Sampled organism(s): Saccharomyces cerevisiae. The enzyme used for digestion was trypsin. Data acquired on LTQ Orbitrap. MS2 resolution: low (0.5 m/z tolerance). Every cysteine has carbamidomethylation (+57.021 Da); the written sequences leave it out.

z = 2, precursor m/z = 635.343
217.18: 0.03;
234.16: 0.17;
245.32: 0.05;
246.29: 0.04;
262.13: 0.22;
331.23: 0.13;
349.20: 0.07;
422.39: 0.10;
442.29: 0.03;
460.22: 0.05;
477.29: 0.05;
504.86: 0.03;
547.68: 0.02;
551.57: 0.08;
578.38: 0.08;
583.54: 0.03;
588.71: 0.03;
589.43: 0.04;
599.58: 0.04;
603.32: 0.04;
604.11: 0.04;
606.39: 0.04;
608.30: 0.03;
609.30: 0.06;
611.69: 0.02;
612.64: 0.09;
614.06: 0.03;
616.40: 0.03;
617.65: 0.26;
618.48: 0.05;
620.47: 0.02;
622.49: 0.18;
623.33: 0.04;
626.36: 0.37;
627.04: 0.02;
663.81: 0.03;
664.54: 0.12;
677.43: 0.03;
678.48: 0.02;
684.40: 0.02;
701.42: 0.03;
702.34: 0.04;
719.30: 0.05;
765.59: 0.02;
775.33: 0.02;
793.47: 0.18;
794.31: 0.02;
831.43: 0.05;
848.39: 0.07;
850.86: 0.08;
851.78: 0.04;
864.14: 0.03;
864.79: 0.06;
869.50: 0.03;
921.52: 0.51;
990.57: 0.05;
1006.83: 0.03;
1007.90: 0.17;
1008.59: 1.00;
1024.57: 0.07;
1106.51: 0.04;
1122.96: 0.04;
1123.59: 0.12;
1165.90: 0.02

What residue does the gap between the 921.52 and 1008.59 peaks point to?
The step is 87.07; serine (S) has residue mass 87.03 and matches it.

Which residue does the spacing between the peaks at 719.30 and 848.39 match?
They sit 129.09 apart, and that matches glutamate (E) (residue mass 129.04).

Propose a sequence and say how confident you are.
NFSGAEIEGLVK(+6)
How sure: 99%

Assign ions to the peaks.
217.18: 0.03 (?);
234.16: 0.17 (a2);
245.32: 0.05 (?);
246.29: 0.04 (?);
262.13: 0.22 (b2);
331.23: 0.13 (b3-18);
349.20: 0.07 (b3);
422.39: 0.10 (y4);
442.29: 0.03 (?);
460.22: 0.05 (b5-17);
477.29: 0.05 (b5);
504.86: 0.03 (y10^2+);
547.68: 0.02 (?);
551.57: 0.08 (y5);
578.38: 0.08 (?);
583.54: 0.03 (?);
588.71: 0.03 (?);
589.43: 0.04 (?);
599.58: 0.04 (?);
603.32: 0.04 (?);
604.11: 0.04 (?);
606.39: 0.04 (b6);
608.30: 0.03 (?);
609.30: 0.06 (?);
611.69: 0.02 (?);
612.64: 0.09 (?);
614.06: 0.03 (?);
616.40: 0.03 (?);
617.65: 0.26 (?);
618.48: 0.05 (?);
620.47: 0.02 (?);
622.49: 0.18 (?);
623.33: 0.04 (?);
626.36: 0.37 (precursor-18^2+);
627.04: 0.02 (?);
663.81: 0.03 (?);
664.54: 0.12 (y6);
677.43: 0.03 (?);
678.48: 0.02 (?);
684.40: 0.02 (?);
701.42: 0.03 (b7-18);
702.34: 0.04 (b7-17);
719.30: 0.05 (b7);
765.59: 0.02 (?);
775.33: 0.02 (?);
793.47: 0.18 (y7);
794.31: 0.02 (y7 13C);
831.43: 0.05 (b8-17);
848.39: 0.07 (b8);
850.86: 0.08 (?);
851.78: 0.04 (?);
864.14: 0.03 (?);
864.79: 0.06 (?);
869.50: 0.03 (?);
921.52: 0.51 (y9);
990.57: 0.05 (?);
1006.83: 0.03 (?);
1007.90: 0.17 (?);
1008.59: 1.00 (y10);
1024.57: 0.07 (?);
1106.51: 0.04 (?);
1122.96: 0.04 (?);
1123.59: 0.12 (?);
1165.90: 0.02 (?)

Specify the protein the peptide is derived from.
Vesicular-fusion protein SEC18 (SEC18, P18759), residues 456 to 467.

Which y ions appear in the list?
y4, y5, y6, y7, y9 and y10.